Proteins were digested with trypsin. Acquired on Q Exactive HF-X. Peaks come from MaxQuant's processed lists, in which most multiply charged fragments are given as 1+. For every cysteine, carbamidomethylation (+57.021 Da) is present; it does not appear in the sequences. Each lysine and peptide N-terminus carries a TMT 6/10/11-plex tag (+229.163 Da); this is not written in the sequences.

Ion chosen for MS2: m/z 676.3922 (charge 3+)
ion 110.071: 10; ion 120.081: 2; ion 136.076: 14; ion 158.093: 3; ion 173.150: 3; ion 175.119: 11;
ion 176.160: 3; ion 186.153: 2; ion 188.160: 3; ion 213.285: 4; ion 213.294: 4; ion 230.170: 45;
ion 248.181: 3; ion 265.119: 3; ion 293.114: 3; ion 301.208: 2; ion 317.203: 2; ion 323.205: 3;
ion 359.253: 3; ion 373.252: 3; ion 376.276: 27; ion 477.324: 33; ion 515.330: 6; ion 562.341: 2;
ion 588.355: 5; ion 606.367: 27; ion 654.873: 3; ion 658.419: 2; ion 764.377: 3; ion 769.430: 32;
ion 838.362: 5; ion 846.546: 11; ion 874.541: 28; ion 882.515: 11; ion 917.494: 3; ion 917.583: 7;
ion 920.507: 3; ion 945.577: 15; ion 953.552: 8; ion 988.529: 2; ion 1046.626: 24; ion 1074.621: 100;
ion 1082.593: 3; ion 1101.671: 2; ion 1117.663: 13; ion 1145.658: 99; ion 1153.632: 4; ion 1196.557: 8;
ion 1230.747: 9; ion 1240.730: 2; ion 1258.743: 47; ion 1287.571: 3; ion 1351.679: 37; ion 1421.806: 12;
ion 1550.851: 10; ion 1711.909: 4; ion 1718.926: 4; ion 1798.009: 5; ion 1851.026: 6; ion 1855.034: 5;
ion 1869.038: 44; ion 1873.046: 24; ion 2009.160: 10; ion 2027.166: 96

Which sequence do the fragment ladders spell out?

Precursor at m/z 676.3922 and 3+, hence neutral mass 2026.155 Da.

y ions in order from the C-terminus, measured from water plus a proton (19.018):
y1 376.276: +357.258 = K(+229.16)
y2 477.324: +101.048 = T
y3 606.367: +129.043 = maybe E
y4 769.430: +163.063 = Y
y5 882.515: +113.085 = L/I
y6 953.552: +71.037 = A
y7 1082.593: +129.041 = E
y8 1153.632: +71.039 = A
End of the y ladder to MH+: 873.53 = a gap, not read here

b ladder (N-terminus first), start = proton (1.007):
b1 317.203: +316.196 = S with the terminal +229.16
b? 874.541: +557.338 = a gap, not read here
b? 945.577: +71.036 = A
b? 1074.621: +129.044 = E
b? 1145.658: +71.037 = A
b? 1258.743: +113.085 = L/I
b? 1421.806: +163.063 = Y
b? 1550.851: +129.045 = maybe E
From the end of the b ladder to the whole peptide (MH+, less water): 458.30 = a gap, perhaps K(+229.16) + T

Sequence with mass gaps: S<gap 557.338>AEALY<gap 129.045>TK. L stands for leucine or isoleucine, which have the same mass.

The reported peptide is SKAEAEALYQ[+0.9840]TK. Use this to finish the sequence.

Gap 557.338 -> K[+229.1629]AE (557.338)
Gap 129.045 -> Q[+0.9840] (129.043)
The peptide's calculated mass is 2026.156 Da.

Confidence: secure, 99%
Fragment assignments: {"imm(Y)": 136.076, "tag ion": 230.170, "int. YQ[+0.9840]-28": 265.119, "int. YQ[+0.9840]": 293.114, "b1": 317.203, "y1-17": 359.253, "b3^2": 373.252, "y1": 376.276, "y2": 477.324, "y3-18": 588.355, "y3": 606.367, "y4": 769.430, "a4": 846.546, "b4": 874.541, "y5": 882.515, "a5": 917.583, "b5": 945.577, "y6": 953.552, "a6": 1046.626, "b6": 1074.621, "y7": 1082.593, "a7": 1117.663, "b7": 1145.658, "y8": 1153.632, "a8": 1230.747, "b8-18": 1240.730, "b8": 1258.743, "b9": 1421.806, "b10": 1550.851, "p": 2027.166}